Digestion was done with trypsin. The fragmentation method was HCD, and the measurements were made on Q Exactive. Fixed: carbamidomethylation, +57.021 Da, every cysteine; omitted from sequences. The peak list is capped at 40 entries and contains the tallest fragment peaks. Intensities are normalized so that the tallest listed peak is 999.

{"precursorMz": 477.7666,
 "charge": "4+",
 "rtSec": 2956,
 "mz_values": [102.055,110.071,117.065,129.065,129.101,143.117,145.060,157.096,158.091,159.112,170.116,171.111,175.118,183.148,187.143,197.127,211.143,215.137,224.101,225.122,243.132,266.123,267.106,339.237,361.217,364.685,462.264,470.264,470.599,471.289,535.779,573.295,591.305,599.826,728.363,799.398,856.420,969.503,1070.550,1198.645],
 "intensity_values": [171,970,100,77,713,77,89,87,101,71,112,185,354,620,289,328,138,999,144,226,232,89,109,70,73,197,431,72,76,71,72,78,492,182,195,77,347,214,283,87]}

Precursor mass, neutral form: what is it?
Applying (m/z − 1.00728) × 4 yields 1907.037 Da.

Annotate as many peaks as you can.
175.118 -> y1 | 361.217 -> y3 | 462.264 -> y4 | 591.305 -> y5 | 728.363 -> y6 | 364.685 -> y6^2 | 799.398 -> y7 | 856.420 -> y8 | 969.503 -> y9 | 1070.550 -> y10 | 535.779 -> y10^2 | 1198.645 -> y11 | 599.826 -> y11^2 | 470.264 -> y13^3 | 243.132 -> b2 | 158.091 -> y1-NH3 | 573.295 -> y5-H2O | 225.122 -> b2-H2O | 215.137 -> a2 | 117.065 -> GS-CO internal | 129.065 -> GA internal | 143.117 -> LG-CO internal | 145.060 -> GS internal | 171.111 -> LG internal | 183.148 -> PI-CO internal | 211.143 -> PI internal | 266.123 -> GAH internal | 267.106 -> HE internal | 339.237 -> PIK internal | 102.055 -> imm E | 110.071 -> imm H | 470.599 -> y13^3 M+1

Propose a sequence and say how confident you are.
IELGSPIKTLGAHETSVR
ID confidence: confident, 99%

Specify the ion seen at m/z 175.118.
Ion y1 is the peak at m/z 175.118: the last residue (R), charge 1+.

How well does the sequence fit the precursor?
Error -5.4 ppm vs. calculated m/z 477.7692.